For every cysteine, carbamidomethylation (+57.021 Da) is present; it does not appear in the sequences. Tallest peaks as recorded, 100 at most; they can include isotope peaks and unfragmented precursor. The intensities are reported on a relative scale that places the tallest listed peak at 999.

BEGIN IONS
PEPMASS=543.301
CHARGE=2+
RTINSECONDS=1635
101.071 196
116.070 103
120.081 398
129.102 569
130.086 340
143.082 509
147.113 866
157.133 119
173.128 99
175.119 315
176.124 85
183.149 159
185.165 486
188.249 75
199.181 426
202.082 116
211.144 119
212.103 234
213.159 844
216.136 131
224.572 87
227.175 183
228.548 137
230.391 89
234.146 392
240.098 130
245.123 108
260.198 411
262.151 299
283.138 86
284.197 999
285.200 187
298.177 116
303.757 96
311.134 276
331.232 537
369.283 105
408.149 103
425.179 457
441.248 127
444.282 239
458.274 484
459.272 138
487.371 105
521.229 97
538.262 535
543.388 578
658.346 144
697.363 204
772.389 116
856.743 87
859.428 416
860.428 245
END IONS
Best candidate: LLSNAEPVSR
Match probability: 0.99
Modified residues: none | Elemental formula: C46H80N14O16 | Theoretical neutral mass: 1084.5877 Da | Cleavages seen: 6 of 9 | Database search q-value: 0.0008 | Taxon: Drosophila melanogaster | Precursor neutral mass: 1084.587 Da
Peaks accounted for: 175.119 y1 | 176.124 y1 13C | 199.181 a2 | 227.175 b2 | 245.123 y2-NH3 | 262.151 y2 | 441.248 y4-NH3 | 458.274 y4 | 658.346 y6 | 772.389 y7 | 859.428 y8 | 860.428 y8 13C

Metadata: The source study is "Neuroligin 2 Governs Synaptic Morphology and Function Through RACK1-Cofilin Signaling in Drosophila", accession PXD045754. The biological material was derived from Drosophila melanogaster. enzyme=trypsin. Peptides were fragmented with HCD and the spectra were recorded on Q Exactive.